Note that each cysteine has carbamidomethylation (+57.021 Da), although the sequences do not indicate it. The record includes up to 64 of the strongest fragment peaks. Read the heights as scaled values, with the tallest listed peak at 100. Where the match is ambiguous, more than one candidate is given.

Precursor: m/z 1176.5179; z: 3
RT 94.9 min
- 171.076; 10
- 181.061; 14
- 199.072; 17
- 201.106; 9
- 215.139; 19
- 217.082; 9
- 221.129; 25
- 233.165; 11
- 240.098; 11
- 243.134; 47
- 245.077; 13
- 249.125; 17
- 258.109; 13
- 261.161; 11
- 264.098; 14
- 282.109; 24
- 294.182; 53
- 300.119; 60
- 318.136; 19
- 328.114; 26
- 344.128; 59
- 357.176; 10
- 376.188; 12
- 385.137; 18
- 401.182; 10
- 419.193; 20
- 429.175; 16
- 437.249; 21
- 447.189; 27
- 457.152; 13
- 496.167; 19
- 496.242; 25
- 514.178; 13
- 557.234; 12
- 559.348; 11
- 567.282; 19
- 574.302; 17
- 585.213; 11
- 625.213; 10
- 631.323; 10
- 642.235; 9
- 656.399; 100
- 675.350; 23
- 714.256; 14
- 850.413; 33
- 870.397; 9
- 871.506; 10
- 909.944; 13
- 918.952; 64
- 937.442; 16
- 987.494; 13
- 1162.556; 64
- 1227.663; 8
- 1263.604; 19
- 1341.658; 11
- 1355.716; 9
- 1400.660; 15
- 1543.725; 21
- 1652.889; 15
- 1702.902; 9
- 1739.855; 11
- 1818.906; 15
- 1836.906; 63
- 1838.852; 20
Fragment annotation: 294.182 y2+, 496.242 y4+, 567.282 y5+, 850.413 y7+, 937.442 y8+, 1162.556 y10+, 1263.604 y11+, 1400.660 y12+, 1739.855 y15+, 1836.906 y16+, 918.952 y16++, 217.082 b2+, 318.136 b3+, 1818.906 y16-H2O+, 909.944 y16-H2O++, 199.072 b2-H2O+, 300.119 b3-H2O+, 447.189 b4-H2O+, 328.114 internal PDD, 357.176 internal QEV, 376.188 internal FLD, 385.137 internal GPDD, 557.234 internal PWASD, 574.302 internal PPLEH, 585.213 internal PDDEQ, 675.350 internal PPLEHT, 714.256 internal PDDEQE
Proposed peptide: ESTFLDEGPDDEQEVPPLEHTPQSPWASDFK
ID confidence: 0.90
Modified residues: none | Elemental formula: C156H223N37O57 | Mass error: -10.5 ppm | Share of listed intensity explained: 50% | Bond coverage: 12 of 30 | Observed mass: 3526.532 Da

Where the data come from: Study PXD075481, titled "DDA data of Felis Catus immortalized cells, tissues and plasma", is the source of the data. Derived from Felis catus. Conditions of this sample: material: brain tissue; health: healthy. The protease here was trypsin. Fragmentation was carried out by HCD, with Q Exactive HF as the instrument.